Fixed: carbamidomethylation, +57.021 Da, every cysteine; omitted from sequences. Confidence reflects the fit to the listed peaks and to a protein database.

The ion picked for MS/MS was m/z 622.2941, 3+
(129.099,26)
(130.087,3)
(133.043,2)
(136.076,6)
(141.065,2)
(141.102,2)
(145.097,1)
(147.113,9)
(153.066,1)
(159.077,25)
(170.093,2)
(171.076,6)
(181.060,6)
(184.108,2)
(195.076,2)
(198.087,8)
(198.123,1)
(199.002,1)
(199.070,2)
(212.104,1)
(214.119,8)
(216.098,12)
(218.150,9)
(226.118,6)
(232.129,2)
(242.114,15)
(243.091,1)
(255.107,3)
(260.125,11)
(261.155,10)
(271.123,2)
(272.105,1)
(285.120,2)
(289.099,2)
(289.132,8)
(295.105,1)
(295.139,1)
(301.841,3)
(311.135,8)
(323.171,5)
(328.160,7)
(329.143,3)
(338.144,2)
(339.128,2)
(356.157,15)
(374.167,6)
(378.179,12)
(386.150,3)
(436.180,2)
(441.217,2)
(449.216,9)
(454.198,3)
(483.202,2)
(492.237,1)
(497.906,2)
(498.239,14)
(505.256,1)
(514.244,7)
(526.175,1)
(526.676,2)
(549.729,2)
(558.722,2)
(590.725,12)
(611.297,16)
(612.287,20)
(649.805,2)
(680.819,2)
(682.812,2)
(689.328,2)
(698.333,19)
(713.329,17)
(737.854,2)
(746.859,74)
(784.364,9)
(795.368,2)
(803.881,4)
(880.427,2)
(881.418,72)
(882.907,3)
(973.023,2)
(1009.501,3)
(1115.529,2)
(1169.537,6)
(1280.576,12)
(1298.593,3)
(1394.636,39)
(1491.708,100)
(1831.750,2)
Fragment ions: 130.09 y1-NH3+; 133.04 immonium C(cam); 136.08 immonium Y; 141.07 b2-H2O+; 147.11 y1+; 159.08 b2+; 184.11 internal-NP-CO; 198.09 internal-TN-H2O; 198.12 internal-PQ-CO; 212.10 internal-NP; 216.10 internal-TN; 218.15 y2+; 226.12 internal-PQ; 232.13 a3+; 242.11 b3-H2O+; 260.13 b3+; 289.13 internal-CK; 323.17 internal-PPQ; 356.16 b4-H2O+; 374.17 b4+; 378.18 y3+; 386.15 internal-PQC; 441.22 y8++; 449.22 y4+; 454.20 b5-NH3+; 483.20 internal-PPQC; 505.26 y9++; 514.24 internal-PQCK; 611.30 internal-PPQCK; 612.29 y5+; 689.33 y12-NH3++; 713.33 y6+; 737.85 y13-NH3++; 784.36 y7+; 881.42 y8+; 1009.50 y9+; 1169.54 y10+; 1280.58 y11-NH3+; 1394.64 y12+; 1491.71 y13+
Proposed peptide: TGTNPPQCKPATYACAK [0.99]
PTMs: only the fixed ones
Precursor mass error: -0.2 ppm
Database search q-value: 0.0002
Protein: Uncharacterized protein (SMACR_01295, A0A8S8ZWC5)
Protein positions: 19-35
Termini: one end was not made by the enzyme
Residues the ladder does not order: T1-G2, P6-Q7

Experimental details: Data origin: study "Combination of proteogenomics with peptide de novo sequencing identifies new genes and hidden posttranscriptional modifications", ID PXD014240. The origin of the sample is Sordaria macrospora. Conditions of this sample: strain: R19027 (wild type); genotype: wild type; genome: PRJNA391581; material: mycelium; time: 7 days; medium: BMM liquid medium; method: trypsin digestion, pH 8. Proteolytic enzyme: trypsin.